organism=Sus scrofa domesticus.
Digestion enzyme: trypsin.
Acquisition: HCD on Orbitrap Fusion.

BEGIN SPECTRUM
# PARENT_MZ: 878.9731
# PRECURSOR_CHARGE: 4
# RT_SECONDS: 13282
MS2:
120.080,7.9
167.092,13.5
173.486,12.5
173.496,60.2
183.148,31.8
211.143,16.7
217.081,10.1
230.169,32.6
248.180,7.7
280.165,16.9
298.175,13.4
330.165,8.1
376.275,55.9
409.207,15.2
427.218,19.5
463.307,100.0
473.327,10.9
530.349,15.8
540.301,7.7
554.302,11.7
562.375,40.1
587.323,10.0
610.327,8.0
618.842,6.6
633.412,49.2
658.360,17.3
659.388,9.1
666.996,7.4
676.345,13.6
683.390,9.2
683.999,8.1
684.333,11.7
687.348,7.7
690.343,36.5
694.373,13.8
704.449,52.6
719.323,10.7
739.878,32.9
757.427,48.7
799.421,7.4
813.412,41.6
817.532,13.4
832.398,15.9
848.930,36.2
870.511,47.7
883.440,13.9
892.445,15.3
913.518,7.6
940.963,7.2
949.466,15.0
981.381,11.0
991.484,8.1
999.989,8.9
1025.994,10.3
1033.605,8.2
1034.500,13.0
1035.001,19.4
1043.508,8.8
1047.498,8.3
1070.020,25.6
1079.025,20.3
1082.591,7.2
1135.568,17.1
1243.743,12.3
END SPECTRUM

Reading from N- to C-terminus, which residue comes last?
K, that is, lysine.

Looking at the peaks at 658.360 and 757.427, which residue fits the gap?
Difference 99.067, in line with valine (V) (residue mass 99.068).

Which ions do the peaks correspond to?
y1 +K(tmt) 376.275, y2 +S 463.307, y3 +V 562.375, y4 +A 633.412, y5 +A 704.449, y6 +I 817.532, y8 +SE 1033.605, y10 +PI 1243.743, b3 +(tmt)-EVE 587.323, b4 +A 658.360, b5 +V 757.427, b6 +I 870.511, b8 +PD 1082.591, b9++ +H 610.327, b10++ +C(cam) 690.343, b11++ +V 739.878, b12++ +F 813.412, b13++ +A 848.930, b14++ +S 892.445, b15++ +N 949.466, b16++ +T 999.989, b17++ +S 1043.508, b18++ +A 1079.025, b19++ +L 1135.568, b14-H2O++ 883.440, b15-NH3++ 940.963, b16-NH3++ 991.484, b17-H2O++ 1034.500, b17-NH3++ 1035.001, b18-H2O++ 1070.020, IP-CO internal 183.148, IP internal 211.143, SE internal 217.081, PIS-H2O internal 280.165, PIS internal 298.175, ISE internal 330.165, PISE internal 427.218, PISEI internal 540.301, Imm-F 120.080, cleaved tag 230.169

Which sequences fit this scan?
(tmt)-EVEAVIPDHC(cam)VFASNTSALPISEIAAVSK(tmt)
Probability correct: 0.99

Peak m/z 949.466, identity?
m/z 949.466 is identified as b15++, representing the first 15 residues (EVEAVIPDHCVFASN), charge 2+.

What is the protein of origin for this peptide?
Trifunctional enzyme subunit alpha, mitochondrial (HADHA, Q29554), residues 461 to 489 (not unique: other genes encoding it, 18).

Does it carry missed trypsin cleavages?
None were missed.

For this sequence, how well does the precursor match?
The error is -0.1 ppm relative to the theoretical m/z of 878.9732.